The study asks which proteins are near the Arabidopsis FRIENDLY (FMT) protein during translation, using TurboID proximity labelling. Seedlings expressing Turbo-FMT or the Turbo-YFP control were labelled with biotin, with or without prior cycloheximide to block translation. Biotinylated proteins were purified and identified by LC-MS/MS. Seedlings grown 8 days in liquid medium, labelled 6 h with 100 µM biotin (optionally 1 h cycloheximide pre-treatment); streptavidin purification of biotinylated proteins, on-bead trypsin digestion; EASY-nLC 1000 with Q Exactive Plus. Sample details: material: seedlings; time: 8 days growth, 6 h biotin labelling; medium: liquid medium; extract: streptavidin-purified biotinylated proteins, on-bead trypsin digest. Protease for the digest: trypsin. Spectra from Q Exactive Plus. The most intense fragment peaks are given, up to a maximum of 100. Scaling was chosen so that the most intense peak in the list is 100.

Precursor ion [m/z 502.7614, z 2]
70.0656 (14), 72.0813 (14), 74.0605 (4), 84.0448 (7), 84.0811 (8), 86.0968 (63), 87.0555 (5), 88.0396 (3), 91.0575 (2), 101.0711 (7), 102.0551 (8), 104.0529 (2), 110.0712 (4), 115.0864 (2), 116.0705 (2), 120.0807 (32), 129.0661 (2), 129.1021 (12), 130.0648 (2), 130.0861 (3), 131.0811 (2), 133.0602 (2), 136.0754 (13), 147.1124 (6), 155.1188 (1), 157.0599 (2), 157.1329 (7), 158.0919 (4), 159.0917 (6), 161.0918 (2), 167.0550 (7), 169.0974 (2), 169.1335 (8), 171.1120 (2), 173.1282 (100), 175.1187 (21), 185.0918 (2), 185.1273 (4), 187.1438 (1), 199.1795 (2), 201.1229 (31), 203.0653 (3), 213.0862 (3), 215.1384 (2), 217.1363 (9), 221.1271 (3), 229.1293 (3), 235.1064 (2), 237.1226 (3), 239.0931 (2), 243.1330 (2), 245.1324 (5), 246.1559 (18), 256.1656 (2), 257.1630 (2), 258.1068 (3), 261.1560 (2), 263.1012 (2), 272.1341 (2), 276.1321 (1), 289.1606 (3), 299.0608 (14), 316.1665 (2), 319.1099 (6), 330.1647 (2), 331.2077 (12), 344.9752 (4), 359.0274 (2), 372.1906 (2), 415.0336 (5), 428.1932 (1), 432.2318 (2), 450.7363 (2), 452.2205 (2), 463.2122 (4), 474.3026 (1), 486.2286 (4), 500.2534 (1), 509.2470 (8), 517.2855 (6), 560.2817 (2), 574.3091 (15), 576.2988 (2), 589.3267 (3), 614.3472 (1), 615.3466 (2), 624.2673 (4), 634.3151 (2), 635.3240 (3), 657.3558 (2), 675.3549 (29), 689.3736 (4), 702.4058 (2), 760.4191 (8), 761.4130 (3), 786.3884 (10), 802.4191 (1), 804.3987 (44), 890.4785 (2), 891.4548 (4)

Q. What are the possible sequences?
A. SLETGWGVR
Reliability: almost certain

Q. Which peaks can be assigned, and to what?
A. 72.0813 -> V immonium, 74.0605 -> T immonium, 84.0448 -> E-18 immonium, 86.0968 -> L/I immonium, 102.0551 -> E immonium, 158.0919 -> y1-17, 159.0917 -> W immonium, 173.1282 -> a2, 175.1187 -> y1, 201.1229 -> b2, 215.1384 -> LE-28 internal, 243.1330 -> LE internal, 257.1630 -> y2-17, 330.1647 -> b3, 331.2077 -> y3, 517.2855 -> y4, 574.3091 -> y5, 675.3549 -> y6, 786.3884 -> y7-18, 804.3987 -> y7

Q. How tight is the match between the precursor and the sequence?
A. The m/z should be 502.7616 in theory, so the error is -0.4 ppm.

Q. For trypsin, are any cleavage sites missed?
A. Missed cleavages: none.

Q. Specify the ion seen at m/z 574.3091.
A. m/z 574.3091 is identified as y5, representing the last 5 residues (GWGVR), charge 1+.